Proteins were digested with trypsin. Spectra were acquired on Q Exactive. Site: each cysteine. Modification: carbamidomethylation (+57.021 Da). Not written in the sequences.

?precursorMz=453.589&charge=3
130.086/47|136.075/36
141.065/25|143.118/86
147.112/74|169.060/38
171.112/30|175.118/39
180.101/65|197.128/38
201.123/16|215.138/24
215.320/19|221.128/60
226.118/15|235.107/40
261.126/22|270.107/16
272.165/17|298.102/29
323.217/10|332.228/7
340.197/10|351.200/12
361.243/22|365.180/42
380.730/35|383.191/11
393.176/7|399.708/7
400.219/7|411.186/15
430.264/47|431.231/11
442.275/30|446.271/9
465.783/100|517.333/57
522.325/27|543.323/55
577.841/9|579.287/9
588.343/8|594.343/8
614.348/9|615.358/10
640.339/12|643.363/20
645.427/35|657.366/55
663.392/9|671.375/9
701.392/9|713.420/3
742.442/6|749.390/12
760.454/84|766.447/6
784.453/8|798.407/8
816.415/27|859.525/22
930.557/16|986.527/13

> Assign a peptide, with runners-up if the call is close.
EGELAVDKGVTIK (prob. 99%)

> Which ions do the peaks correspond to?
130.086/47 y1-NH3|136.075/36 n/a
141.065/25 n/a|143.118/86 internal AV-CO
147.112/74 y1|169.060/38 b2-H2O
171.112/30 internal AV|175.118/39 n/a
180.101/65 n/a|197.128/38 internal TI-H2O
201.123/16 internal VT|215.138/24 internal TI
215.320/19 n/a|221.128/60 n/a
226.118/15 n/a|235.107/40 n/a
261.126/22 n/a|270.107/16 n/a
272.165/17 n/a|298.102/29 b3-H2O
323.217/10 y6 2+|332.228/7 n/a
340.197/10 n/a|351.200/12 n/a
361.243/22 y3|365.180/42 n/a
380.730/35 y7 2+|383.191/11 n/a
393.176/7 n/a|399.708/7 n/a
400.219/7 internal VDKG|411.186/15 b4-H2O
430.264/47 y8 2+|431.231/11 n/a
442.275/30 n/a|446.271/9 n/a
465.783/100 y9 2+|517.333/57 y5
522.325/27 y10 2+|543.323/55 n/a
577.841/9 y11-H2O 2+|579.287/9 n/a
588.343/8 n/a|594.343/8 n/a
614.348/9 n/a|615.358/10 y12 2+
640.339/12 n/a|643.363/20 n/a
645.427/35 y6|657.366/55 n/a
663.392/9 n/a|671.375/9 n/a
701.392/9 n/a|713.420/3 n/a
742.442/6 y7-H2O|749.390/12 n/a
760.454/84 y7|766.447/6 n/a
784.453/8 n/a|798.407/8 n/a
816.415/27 n/a|859.525/22 y8
930.557/16 y9|986.527/13 n/a

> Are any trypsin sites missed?
1 left uncut: after K8.

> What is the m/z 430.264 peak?
You are looking at y8 2+ at m/z 430.264, which corresponds to the last 8 residues (VDKGVTIK), charge 2+.

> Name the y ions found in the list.
y1, y3, y5, y6, y7, y8, y9, y10 and y12.

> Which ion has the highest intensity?
That peak, m/z 465.783, is y9 2+: the last 9 residues (AVDKGVTIK), charge 2+.